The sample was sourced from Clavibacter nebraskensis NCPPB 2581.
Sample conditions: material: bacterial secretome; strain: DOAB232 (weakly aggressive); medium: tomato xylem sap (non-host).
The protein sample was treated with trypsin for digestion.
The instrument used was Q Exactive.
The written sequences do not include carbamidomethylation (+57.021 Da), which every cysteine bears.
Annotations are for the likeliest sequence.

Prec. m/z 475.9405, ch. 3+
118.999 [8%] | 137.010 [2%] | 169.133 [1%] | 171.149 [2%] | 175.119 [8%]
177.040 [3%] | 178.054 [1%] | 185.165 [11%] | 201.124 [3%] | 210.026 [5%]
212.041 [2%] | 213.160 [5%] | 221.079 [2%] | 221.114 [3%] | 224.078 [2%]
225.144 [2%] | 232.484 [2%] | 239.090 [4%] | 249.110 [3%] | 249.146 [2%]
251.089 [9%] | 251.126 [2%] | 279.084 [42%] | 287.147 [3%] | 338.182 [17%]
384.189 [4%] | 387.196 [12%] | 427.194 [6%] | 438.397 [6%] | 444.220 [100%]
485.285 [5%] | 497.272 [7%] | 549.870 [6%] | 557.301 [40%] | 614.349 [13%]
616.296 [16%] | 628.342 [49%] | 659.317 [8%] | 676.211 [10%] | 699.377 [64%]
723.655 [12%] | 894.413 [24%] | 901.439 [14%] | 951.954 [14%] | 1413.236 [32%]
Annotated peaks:
y1+ 175.12
y3+ 387.20
y4+ 444.22
y5+ 557.30
y6+ 628.34
y7+ 699.38
b2+ 213.16
b7+ 614.35
y4-NH3+ 427.19
a2+ 185.17
Leading candidate: VITSAAALAALGPDR
Probability correct: 99%
Not ruled out: nothing close
Modified residues: none | Calculated mass: 1424.7987 Da | Intensity explained: 53% | Bonds covered: 8 of 14 | From protein: D-alanyl-D-alanine carboxypeptidase (pbpE, A0AAI8ZH23) | Position in protein: 144-158 | Observed mass: 1424.800 Da